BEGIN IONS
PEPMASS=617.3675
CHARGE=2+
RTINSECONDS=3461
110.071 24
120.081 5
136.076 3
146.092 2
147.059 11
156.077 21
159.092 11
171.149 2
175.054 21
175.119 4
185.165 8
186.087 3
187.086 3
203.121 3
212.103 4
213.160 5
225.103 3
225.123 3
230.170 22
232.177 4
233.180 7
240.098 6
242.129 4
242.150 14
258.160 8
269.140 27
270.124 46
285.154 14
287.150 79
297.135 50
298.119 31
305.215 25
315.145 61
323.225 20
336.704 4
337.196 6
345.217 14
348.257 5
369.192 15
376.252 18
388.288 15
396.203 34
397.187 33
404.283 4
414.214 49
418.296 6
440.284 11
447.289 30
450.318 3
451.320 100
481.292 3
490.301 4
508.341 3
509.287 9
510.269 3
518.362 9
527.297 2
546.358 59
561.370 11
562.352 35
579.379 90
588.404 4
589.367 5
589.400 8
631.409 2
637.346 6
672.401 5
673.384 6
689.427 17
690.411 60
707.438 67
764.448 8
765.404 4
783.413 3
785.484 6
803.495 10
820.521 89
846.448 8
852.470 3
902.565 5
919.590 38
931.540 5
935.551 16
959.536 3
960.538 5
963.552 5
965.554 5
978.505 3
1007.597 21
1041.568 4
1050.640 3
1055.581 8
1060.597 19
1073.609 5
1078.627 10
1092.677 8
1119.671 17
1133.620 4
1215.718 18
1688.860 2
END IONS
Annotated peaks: y_1 +K[+304.2071] 451.320, y_2 +Q 579.379, y_3 +Q 707.438, y_4 +L 820.521, y_5 +V 919.590, b_2 +QW 315.145, b_3 +V 414.214, b_4 +L 527.297, b_6 +QQ 783.413, y_2-H2O 561.370, y_2-NH3 562.352, y_3-H2O 689.427, y_3-NH3 690.411, y_4-NH3 803.495, y_5-NH3 902.565, b_2-H2O 297.135, b_2-NH3 298.119, b_3-H2O 396.203, b_3-NH3 397.187, b_4-H2O 509.287, b_4-NH3 510.269, b_5-H2O 637.346, b_6-H2O 765.404, a_2 287.150, int VL-CO 185.165, int VL 213.160, int LQ 242.150, immonium W 159.092, intact tag 305.215
Top candidate: QWVLQQK[+304.2071]
ID confidence: very strong, 99%
Competing matches: none in contention
Modified residues: a TMTpro tag on K7
Formula: C51[13C]7H93N13[15N]2O14
Theoretical neutral mass: 1232.7202 Da
Mass error: +0.2 ppm
Explained intensity: 58%
Backbone bonds with an ion: 5 of 6
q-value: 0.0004

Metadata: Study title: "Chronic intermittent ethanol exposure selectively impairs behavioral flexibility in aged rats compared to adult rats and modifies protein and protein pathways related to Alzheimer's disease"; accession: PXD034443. Derived from Rattus norvegicus. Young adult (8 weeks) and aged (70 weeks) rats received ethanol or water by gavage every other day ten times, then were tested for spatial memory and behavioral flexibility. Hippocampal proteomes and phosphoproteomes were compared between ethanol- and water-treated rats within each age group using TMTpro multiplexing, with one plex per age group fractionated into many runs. Conditions of this sample: material: hippocampus; time: young adult (8 weeks old at start); tmt mix: ethanol gavage and water gavage rats; fraction: 4. The proteins underwent trypsin digestion. Acquired on Q Exactive HF.